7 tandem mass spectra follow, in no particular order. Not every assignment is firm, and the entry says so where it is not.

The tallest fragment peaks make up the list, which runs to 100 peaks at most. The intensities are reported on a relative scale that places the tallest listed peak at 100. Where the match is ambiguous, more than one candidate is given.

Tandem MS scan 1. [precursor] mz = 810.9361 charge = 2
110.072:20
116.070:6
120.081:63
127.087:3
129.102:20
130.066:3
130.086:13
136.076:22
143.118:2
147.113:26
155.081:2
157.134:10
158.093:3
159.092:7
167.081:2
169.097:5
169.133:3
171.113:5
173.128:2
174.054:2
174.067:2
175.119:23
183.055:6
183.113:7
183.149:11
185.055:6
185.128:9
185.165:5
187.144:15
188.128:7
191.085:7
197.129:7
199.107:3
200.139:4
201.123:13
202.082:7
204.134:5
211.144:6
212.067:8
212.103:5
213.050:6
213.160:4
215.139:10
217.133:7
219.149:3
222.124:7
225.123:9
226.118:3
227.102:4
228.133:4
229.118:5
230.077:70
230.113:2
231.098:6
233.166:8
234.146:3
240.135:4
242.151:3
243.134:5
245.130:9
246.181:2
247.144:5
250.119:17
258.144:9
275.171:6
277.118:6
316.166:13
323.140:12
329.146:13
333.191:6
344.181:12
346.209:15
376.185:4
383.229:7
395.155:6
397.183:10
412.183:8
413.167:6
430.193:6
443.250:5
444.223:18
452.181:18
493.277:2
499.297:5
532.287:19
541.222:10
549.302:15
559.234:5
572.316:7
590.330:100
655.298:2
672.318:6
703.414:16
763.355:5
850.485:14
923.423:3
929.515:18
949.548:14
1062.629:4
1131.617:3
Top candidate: NN[Deamidated]VTELVFIPFAQK
Est. probability: 65%
Alternatives: N[Deamidated]NVTELVFIPFAQK, probability 35%
Fragment ions under the best match: 120.08 immonium F, 129.10 y1-H2O+, 130.09 y1-NH3+, 147.11 y1+, 173.13 int. VT-CO, 183.11 int. VT-H2O, 183.15 int. IP-CO, 185.17 int. LV-CO, 201.12 int. VT, 202.08 a2+, 211.14 int. IP, 212.07 b2-H2O+, 213.05 b2-NH3+, 213.16 int. LV, 215.14 int. EL-CO, 217.13 int. PF-CO, 219.15 int. VF-CO, 225.12 int. EL-H2O, 230.08 b2+, 231.10 int. TE, 243.13 int. EL, 245.13 int. PF, 247.14 int. VF, 258.14 y2-NH3+, 275.17 y2+, 316.17 int. PFA, 329.15 b3+, 344.18 int. TEL, 346.21 y3+, 412.18 b4-H2O+, 413.17 b4-NH3+, 430.19 b4+, 443.25 int. VTEL, 444.22 int. PFAQ, 493.28 y4+, 541.22 b5-H2O+, 559.23 b5+, 590.33 y5+, 655.30 b6-NH3+, 672.32 b6+, 703.41 y6+, 850.49 y7+, 949.55 y8+, 1062.63 y9+

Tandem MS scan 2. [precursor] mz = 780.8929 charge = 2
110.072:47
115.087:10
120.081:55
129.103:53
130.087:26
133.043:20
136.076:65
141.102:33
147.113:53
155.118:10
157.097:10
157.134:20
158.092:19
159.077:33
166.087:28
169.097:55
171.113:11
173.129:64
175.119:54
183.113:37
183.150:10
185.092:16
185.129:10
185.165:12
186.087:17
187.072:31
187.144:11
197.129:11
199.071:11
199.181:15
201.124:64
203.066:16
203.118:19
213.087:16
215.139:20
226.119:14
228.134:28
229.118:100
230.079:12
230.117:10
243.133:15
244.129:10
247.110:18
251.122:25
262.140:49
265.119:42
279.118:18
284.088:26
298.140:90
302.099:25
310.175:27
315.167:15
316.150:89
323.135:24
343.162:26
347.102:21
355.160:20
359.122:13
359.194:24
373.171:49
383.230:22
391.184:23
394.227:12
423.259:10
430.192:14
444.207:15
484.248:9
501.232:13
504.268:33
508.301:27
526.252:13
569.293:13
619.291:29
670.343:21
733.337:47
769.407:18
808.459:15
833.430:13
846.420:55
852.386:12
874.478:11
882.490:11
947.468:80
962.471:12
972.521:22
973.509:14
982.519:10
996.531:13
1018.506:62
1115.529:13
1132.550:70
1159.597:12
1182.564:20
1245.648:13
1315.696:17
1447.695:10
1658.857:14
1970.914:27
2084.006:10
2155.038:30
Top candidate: IDSLNATLNDLEN[Deamidated]K
Est. probability: 99%
Alternatives: none close
Calculated monoisotopic mass: 1559.7679 Da
Fragment ions: 129.10 y1-H2O+, 130.09 y1-NH3+, 147.11 y1+, 201.12 a2+, 229.12 b2+, 244.13 y2-H2O+, 262.14 y2+, 298.14 b3-H2O+, 315.17 int. SLN, 316.15 b3+, 343.16 int. LND, 373.17 y3-H2O+, 391.18 y3+, 430.19 int. DSLN, 444.21 int. TLND, 504.27 y4+, 526.25 b5-NH3+, 619.29 y5+, 733.34 y6+, 846.42 y7+, 947.47 y8+, 1018.51 y9+, 1115.53 y10-NH3+, 1132.55 y10+, 1447.70 y13+

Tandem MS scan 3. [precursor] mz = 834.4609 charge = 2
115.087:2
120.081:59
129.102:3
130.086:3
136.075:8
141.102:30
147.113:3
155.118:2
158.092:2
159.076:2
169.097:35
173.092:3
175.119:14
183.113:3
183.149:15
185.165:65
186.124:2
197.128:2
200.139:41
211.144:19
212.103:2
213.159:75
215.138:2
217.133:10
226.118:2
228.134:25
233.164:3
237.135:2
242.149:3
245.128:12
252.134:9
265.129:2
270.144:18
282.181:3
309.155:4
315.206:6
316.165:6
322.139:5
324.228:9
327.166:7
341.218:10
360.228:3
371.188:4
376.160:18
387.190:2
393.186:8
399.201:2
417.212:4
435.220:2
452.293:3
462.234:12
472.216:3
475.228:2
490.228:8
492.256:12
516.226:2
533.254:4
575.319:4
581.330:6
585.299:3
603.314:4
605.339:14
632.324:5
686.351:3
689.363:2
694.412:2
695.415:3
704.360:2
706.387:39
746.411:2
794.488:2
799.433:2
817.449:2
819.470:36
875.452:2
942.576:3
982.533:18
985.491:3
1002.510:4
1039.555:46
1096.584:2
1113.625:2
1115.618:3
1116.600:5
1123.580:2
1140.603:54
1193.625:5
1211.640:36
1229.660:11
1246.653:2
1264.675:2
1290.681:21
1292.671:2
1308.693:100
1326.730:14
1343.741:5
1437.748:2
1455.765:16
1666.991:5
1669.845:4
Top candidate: VLFPATGYLTLVW[Dioxidation]R
Est. probability: 90%
Alternatives: none close
Calculated monoisotopic mass: 1666.9083 Da
Fragment ions: 120.08 immonium F, 136.08 immonium Y, 141.10 int. PA-CO, 158.09 y1-NH3+, 159.08 int. TG, 169.10 int. PA, 173.09 int. AT, 175.12 y1+, 185.17 a2+, 197.13 int. LT-H2O, 213.16 b2+, 215.14 int. LT, 217.13 int. FP-CO, 245.13 int. FP, 252.13 int. PAT-H2O, 270.14 int. PAT, 316.17 int. FPA, 322.14 int. TGY, 327.17 int. PATG, 360.23 b3+, 376.16 y2-NH3+, 393.19 y2+, 417.21 int. FPAT, 435.22 int. TGYL, 475.23 y3-NH3+, 490.23 int. PATGY, 492.26 y3+, 603.31 int. PATGYL, 605.34 y4+, 689.36 y5-NH3+, 706.39 y5+, 819.47 y6+, 982.53 y7+, 1039.56 y8+, 1123.58 y9-NH3+, 1140.60 y9+, 1193.63 y10-H2O+, 1211.64 y10+, 1290.68 y11-H2O+, 1308.69 y11+, 1437.75 y12-H2O+, 1455.77 y12+

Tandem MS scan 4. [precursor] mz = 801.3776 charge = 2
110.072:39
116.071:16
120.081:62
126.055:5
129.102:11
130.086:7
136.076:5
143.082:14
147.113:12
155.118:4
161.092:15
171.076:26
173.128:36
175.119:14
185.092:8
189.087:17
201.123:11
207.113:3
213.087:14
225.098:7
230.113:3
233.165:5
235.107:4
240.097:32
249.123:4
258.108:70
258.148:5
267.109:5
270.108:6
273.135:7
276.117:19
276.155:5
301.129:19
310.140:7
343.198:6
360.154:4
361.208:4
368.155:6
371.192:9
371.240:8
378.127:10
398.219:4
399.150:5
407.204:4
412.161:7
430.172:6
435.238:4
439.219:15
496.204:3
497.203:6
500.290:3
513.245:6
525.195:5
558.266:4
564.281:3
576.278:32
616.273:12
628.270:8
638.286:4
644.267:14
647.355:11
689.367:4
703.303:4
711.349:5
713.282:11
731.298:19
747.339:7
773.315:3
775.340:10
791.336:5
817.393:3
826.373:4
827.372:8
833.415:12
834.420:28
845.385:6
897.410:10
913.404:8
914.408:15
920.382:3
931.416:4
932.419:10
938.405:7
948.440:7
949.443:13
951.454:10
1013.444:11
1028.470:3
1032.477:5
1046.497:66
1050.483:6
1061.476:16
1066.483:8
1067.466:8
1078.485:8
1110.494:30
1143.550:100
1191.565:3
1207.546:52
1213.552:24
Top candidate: STSIFDDFIHYEK
Est. probability: 99%
Alternatives: none close
Calculated monoisotopic mass: 1600.7409 Da | Specificity: one end was not made by the enzyme
Fragment ions: 110.07 immonium H, 120.08 immonium F, 129.10 y1-H2O+, 130.09 y1-NH3+, 136.08 immonium Y, 147.11 y1+, 161.09 a2+, 171.08 b2-H2O+, 189.09 b2+, 258.11 b3-H2O+, 258.15 y2-H2O+, 276.12 b3+, 276.16 y2+, 371.19 b4-H2O+, 378.13 int. FDD, 398.22 int. FIH, 412.16 int. HYE-H2O, 430.17 int. HYE, 439.22 y3+, 513.25 int. DFIH, 525.20 int. FDDF, 558.27 y4-H2O+, 576.28 y4+, 689.37 y5+, 951.45 y7+, 1066.48 y8+, 1213.55 y9+

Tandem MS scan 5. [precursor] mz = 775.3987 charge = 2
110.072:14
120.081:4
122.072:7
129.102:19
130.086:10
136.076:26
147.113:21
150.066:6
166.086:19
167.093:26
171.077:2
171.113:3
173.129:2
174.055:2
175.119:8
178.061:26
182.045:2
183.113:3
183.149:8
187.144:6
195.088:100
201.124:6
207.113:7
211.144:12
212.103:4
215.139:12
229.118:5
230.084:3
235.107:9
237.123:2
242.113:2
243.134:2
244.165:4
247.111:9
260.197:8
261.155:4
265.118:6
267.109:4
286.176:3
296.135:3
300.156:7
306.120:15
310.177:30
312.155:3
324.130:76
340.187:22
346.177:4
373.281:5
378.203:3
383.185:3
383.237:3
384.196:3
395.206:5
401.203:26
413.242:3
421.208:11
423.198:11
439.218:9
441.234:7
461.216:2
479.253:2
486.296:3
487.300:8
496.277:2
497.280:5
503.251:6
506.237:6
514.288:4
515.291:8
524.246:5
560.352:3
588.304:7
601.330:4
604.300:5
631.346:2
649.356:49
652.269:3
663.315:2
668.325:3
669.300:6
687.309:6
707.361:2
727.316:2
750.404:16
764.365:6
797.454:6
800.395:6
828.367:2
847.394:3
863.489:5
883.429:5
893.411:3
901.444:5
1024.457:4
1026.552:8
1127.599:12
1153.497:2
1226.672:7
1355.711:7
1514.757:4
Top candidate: GHEVTYITPLEYK
Est. probability: 99%
Alternatives: none close
Calculated monoisotopic mass: 1548.7824 Da | Specificity: one end was not made by the enzyme
Fragment ions: 110.07 immonium H, 129.10 y1-H2O+, 130.09 y1-NH3+, 136.08 immonium Y, 147.11 y1+, 167.09 a2+, 173.13 int. VT-CO, 183.11 int. VT-H2O, 183.15 int. PL-CO, 187.14 int. IT-CO, 195.09 b2+, 201.12 int. VT, 211.14 int. PL, 215.14 int. IT, 229.12 int. EV, 237.12 int. TY-CO, 243.13 int. LE, 265.12 int. TY, 267.11 int. HE, 296.14 a3+, 306.12 b3-H2O+, 310.18 y2+, 324.13 b3+, 340.19 int. PLE, 378.20 int. TYI, 395.21 a4+, 421.21 y3-H2O+, 423.20 b4+, 439.22 y3+, 441.23 int. TPLE, 479.25 int. TYIT, 503.25 int. PLEY, 506.24 b5-H2O+, 524.25 b5+, 631.35 y5-H2O+, 649.36 y5+, 669.30 b6-H2O+, 687.31 b6+, 750.40 y6+, 800.40 b7+, 863.49 y7+, 883.43 b8-H2O+, 901.44 b8+, 1026.55 y8+, 1127.60 y9+, 1226.67 y10+, 1355.71 y11+

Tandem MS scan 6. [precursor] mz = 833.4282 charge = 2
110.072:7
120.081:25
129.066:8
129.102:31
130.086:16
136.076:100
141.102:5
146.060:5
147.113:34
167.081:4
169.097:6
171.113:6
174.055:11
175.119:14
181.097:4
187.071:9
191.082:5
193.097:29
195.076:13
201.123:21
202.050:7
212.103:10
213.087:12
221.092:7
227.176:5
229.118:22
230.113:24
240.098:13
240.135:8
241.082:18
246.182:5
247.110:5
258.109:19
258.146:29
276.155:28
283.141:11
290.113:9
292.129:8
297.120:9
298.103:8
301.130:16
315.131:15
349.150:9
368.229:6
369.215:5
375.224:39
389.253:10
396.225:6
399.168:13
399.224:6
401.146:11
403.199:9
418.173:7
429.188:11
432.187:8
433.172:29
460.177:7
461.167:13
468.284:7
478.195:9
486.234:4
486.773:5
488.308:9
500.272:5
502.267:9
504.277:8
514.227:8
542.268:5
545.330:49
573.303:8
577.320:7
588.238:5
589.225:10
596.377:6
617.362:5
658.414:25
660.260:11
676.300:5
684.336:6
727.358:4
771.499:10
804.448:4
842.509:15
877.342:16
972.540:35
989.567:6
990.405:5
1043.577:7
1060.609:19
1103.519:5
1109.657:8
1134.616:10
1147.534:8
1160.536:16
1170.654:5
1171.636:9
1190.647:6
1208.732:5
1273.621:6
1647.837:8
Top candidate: QEGYQAW[Dioxidation]IIGIVEK
Est. probability: 90%
Alternatives: none close
Calculated monoisotopic mass: 1664.8410 Da
Fragment ions: 129.10 y1-H2O+, 130.09 y1-NH3+, 136.08 immonium Y, 147.11 y1+, 171.11 int. IG, 187.07 int. EG, 193.10 int. GY-CO, 201.12 int. VE-CO, 221.09 int. GY, 227.18 int. II, 229.12 int. VE, 230.11 a2+, 240.10 b2-H2O+, 241.08 b2-NH3+, 258.11 b2+, 258.15 y2-H2O+, 276.16 y2+, 290.11 int. AW[Dioxidation], 292.13 int. YQ, 297.12 b3-H2O+, 298.10 b3-NH3+, 315.13 b3+, 349.15 int. GYQ, 375.22 y3+, 399.22 int. GIVE, 403.20 int. AW[Dioxidation]I, 418.17 int. QAW[Dioxidation], 461.17 b4-NH3+, 478.20 b4+, 486.77 y8-NH3++, 488.31 y4+, 502.27 int. W[Dioxidation]IIG, 545.33 y5+, 588.24 b5-H2O+, 589.23 b5-NH3+, 658.41 y6+, 660.26 b6-NH3+, 771.50 y7+, 877.34 b7-H2O+, 972.54 y8-NH3+, 989.57 y8+, 1043.58 y9-NH3+, 1060.61 y9+, 1103.52 b9-H2O+, 1160.54 b10-H2O+, 1170.65 y10-H2O+, 1171.64 y10-NH3+, 1273.62 b11-H2O+

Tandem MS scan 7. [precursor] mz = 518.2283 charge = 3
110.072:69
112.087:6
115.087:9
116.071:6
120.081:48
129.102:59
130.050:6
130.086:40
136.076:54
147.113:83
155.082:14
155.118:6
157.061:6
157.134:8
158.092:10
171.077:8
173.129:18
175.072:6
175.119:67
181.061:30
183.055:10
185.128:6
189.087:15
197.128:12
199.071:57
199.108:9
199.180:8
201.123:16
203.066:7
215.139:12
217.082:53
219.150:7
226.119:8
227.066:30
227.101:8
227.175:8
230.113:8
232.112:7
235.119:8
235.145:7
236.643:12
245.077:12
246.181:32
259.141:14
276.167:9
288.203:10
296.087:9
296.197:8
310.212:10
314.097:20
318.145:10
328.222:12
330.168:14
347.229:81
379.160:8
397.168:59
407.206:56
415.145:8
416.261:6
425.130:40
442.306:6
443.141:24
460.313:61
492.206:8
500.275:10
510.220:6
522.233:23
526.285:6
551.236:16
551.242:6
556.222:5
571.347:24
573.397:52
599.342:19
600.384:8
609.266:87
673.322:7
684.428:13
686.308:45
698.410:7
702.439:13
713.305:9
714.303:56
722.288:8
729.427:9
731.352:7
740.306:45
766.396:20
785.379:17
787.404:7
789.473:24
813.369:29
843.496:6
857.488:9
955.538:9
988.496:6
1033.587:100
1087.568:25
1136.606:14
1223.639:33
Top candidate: C[Carbamidomethyl]VHPGYVMSDMTR
Est. probability: 99%
Alternatives: none close
Calculated monoisotopic mass: 1551.6632 Da | Specificity: one end was not made by the enzyme
Fragment ions: 110.07 immonium H, 112.09 immonium R-NH3, 136.08 immonium Y, 158.09 y1-NH3+, 175.12 y1+, 232.11 a2+, 259.14 y2-NH3+, 276.17 y2+, 318.15 int. PGY, 397.17 b3+, 407.21 y3+, 522.23 y4+, 551.24 b5+, 609.27 y5+, 686.31 a6+, 714.30 b6+, 722.29 y6-H2O+, 740.31 y6+, 785.38 a7+, 813.37 b7+

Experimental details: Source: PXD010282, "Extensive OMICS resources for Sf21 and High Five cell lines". The study's record names Spodoptera frugiperda and Trichoplusia ni. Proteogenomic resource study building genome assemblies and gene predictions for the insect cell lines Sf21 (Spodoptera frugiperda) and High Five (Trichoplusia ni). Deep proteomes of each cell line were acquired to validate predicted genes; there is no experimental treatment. Enzyme used for proteolysis: trypsin. Where isotope peaks gave a fragment's charge, it was converted to its singly charged m/z.